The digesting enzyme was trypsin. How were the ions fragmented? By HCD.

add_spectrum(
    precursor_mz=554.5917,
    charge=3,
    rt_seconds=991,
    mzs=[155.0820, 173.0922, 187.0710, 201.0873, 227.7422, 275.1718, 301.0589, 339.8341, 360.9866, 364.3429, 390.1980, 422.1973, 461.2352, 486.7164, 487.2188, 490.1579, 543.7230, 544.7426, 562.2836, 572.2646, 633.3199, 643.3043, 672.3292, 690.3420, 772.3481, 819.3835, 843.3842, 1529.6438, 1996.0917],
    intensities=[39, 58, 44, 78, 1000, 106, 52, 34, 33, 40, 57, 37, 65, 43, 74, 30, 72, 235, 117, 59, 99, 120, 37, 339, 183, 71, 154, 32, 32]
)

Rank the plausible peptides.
{"KEAGEGAEAEGATADGAK": "99%"}

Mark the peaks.
155.0820  int. AT-H2O
173.0922  int. AT
187.0710  int. GE
201.0873  int. EA
275.1718  y3
390.1980  y4
422.1973  b9 2+
461.2352  y5
486.7164  b10 2+
562.2836  y6
572.2646  b6
633.3199  y7
643.3043  b7
672.3292  y8-H2O
690.3420  y8
772.3481  b8
819.3835  y9
843.3842  b9